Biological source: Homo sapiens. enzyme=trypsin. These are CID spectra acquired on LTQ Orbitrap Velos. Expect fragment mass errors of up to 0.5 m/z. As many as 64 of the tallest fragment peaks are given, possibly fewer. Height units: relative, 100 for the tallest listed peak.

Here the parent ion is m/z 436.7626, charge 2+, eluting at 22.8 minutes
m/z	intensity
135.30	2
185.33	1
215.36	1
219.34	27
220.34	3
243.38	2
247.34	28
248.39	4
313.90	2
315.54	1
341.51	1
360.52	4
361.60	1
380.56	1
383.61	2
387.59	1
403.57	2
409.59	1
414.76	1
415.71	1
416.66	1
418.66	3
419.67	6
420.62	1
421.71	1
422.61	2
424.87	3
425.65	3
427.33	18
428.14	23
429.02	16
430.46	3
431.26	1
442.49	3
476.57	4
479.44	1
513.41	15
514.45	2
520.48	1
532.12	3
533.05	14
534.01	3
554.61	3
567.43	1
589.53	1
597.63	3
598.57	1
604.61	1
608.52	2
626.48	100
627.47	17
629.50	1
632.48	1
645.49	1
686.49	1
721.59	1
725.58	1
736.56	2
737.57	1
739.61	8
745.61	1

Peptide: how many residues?
8 residues in total.

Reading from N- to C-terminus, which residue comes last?
Lysine (K)

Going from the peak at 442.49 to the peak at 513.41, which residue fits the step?
Peak-to-peak difference 70.92; matches alanine (A), residue mass 71.04.

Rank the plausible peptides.
FVIATSTK(+6) - firm

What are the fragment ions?
y(4) (442.49), y(5) +A (513.41), y(6) +I (626.48), b(2) +FV (247.34), b(3) +I (360.52), y(1)-H2O (135.30), y(6)-H2O (608.52), a(2) (219.34), prec-H2O++ (428.14), b(3) isotope (361.60), y(6) isotope (627.47)

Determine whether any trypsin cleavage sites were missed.
No, none.

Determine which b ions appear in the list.
b2 and b3.